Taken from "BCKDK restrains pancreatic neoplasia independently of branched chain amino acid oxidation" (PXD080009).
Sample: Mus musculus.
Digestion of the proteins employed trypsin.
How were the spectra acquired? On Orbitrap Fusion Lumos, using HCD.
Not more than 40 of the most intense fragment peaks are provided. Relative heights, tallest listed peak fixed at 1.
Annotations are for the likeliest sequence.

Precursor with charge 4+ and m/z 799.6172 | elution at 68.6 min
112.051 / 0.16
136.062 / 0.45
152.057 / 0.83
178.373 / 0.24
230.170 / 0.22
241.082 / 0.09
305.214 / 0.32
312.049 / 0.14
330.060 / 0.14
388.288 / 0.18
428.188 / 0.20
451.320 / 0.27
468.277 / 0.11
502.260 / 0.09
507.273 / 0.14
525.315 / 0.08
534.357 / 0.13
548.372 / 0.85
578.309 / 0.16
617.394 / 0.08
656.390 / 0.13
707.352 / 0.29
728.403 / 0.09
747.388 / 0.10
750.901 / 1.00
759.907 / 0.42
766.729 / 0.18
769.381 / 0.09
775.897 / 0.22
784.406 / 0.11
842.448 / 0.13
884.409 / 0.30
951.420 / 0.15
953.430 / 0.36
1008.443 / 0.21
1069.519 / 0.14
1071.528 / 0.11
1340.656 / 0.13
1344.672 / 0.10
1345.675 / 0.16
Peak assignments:
  305.21 tag ion
  451.32 y1
  507.27 b2
  534.36 y4++
  548.37 y2
  578.31 b3
  617.39 internal SK[TMTpro]P
  656.39 y6++
  707.35 b4
  842.45 y9++
  951.42 b6
  1008.44 b7
Best match: [TMTpro]-SDAEEDGVT[Phospho]GS[Phospho]QDEEDSK[TMTpro]PK[TMTpro]
Confidence in the match: 98%
Chemical formula: C107[13C]21H208N26[15N]6O57P2 | Monoisotopic mass: 3194.4363 Da | Explained intensity: 31% | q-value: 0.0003 | Taxon: Mus musculus | Observed mass: 3194.440 Da | Residues the ladder does not order: S1-D2, E5-D6, V8-S11, Q12-E14, E15-D16, S17-K18